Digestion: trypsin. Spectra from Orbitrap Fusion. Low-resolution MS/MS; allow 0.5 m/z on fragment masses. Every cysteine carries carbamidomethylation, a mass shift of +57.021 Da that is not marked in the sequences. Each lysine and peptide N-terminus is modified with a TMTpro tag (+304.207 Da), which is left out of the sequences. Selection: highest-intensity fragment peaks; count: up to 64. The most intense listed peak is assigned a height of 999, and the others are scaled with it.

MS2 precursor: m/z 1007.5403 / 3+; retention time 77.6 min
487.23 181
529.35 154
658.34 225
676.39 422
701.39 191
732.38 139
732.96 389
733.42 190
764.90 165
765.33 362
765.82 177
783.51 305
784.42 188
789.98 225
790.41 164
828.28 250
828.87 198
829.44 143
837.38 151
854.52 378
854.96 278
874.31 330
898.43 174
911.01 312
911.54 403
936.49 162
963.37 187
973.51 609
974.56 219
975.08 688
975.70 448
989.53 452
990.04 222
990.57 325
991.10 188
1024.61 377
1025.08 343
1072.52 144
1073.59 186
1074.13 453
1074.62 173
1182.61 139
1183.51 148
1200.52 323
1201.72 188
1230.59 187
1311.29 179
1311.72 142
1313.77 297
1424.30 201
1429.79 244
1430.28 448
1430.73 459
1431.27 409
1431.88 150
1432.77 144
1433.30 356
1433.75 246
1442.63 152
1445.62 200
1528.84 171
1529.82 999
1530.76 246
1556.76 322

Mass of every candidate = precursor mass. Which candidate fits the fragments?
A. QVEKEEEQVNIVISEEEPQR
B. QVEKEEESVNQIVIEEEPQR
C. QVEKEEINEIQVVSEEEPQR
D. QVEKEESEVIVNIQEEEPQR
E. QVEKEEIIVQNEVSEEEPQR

Option: C; peptide: QVEKEEINEIQVVSEEEPQR.

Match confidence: high, 99%
Assigned peaks:
y8(2+): 487.23
y4: 529.35
y5: 658.34
b6(2+): 676.39
b7(2+): 732.96
b8(2+): 789.98
b9(2+): 854.52
y7: 874.31
b10(2+): 911.01
y8: 973.51
y8 13C: 974.56
b11(2+): 975.08
b12(2+): 1024.61
y9: 1072.52
b13(2+): 1074.13
b15(2+) or y10-18: 1182.61
y10: 1200.52
y10 13C: 1201.72
b17(2+): 1311.29
y11: 1313.77
y12: 1442.63
y13: 1556.76